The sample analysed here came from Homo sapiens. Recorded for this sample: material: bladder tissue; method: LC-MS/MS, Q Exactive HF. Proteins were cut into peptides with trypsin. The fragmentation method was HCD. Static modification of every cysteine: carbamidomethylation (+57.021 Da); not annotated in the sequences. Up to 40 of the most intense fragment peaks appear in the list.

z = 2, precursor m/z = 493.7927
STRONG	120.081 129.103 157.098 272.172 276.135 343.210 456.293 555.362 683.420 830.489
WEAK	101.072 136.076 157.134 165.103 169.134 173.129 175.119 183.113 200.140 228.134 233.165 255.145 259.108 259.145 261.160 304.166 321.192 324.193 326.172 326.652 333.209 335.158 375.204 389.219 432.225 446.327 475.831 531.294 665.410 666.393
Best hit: [Carbamyl]-LFQVLAPR 99%
Modified residues: carbamylation on the N-terminus | Theoretical neutral mass: 985.5709 Da | Bonds covered: 7 of 7 | Observed mass: 985.571 Da | Order not fixed by the main ion series: none
Assigned peaks:
456.293: y4
555.362: y5
120.081: F immonium
683.420: y6
276.135: internal FQ
343.210: y3
129.103: a1
830.489: y7
272.172: y2
157.098: b1
304.166: b2
175.119: y1
255.145: y2-NH3
432.225: b3
666.393: y6-NH3
101.072: Q immonium
375.204: internal FQV
531.294: b4
200.140: internal QV-CO
228.134: internal QV